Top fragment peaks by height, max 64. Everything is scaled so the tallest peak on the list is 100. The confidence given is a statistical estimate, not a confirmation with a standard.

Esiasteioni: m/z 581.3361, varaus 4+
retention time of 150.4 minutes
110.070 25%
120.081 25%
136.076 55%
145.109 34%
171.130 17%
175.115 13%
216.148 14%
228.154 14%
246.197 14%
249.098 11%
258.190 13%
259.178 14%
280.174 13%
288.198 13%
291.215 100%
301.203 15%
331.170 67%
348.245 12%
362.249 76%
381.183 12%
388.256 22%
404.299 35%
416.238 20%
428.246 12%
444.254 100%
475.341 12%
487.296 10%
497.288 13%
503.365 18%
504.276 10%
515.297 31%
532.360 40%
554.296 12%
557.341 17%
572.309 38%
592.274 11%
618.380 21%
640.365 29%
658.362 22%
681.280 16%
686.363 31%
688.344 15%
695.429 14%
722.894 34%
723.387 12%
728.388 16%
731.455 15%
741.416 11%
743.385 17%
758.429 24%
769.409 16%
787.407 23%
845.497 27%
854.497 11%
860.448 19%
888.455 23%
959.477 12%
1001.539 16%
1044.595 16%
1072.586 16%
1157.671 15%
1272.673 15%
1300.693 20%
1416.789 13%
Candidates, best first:
* (itraq4)-LADAGNTIVVIEHNLDVIK(itraq4) (99%)
PTMs: an iTRAQ 4-plex tag on the N-terminus and an iTRAQ 4-plex tag on K19; Mass error: -2.0 ppm; Explained intensity: 35%; Backbone bonds with an ion: 9 of 18; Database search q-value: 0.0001; Source protein: UvrABC system protein A (uvrA, A0A2W1KES0); Measured neutral mass: 2321.315 Da; Residues whose order the peaks leave open: A2-D3, I8-D16
Annotation:
imm. H: 110.070
whole tag: 145.109
b1: 258.190
y1: 291.215
y2: 404.299
b3: 444.254
a4: 487.296
b4-H2O: 497.288
y3: 503.365
b4: 515.297
b5-H2O: 554.296
b5: 572.309
a6: 658.362
b6: 686.363
b7-H2O: 769.409
b7: 787.407

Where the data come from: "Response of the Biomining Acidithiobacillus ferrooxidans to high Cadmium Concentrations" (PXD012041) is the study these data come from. Sampled organism(s): Acidithiobacillus ferrooxidans ATCC 53993. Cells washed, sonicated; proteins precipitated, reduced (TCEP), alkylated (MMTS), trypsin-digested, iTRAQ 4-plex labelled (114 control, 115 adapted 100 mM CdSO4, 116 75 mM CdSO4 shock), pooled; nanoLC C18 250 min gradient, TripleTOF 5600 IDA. The sample: strain: ATCC 53993; material: cells; itraq mix: control (114), adapted to 100 mM CdSO4 (115), 60 min shock in 75 mM CdSO4 (116). For digestion, trypsin was used. Instrument for these spectra: TripleTOF 5600.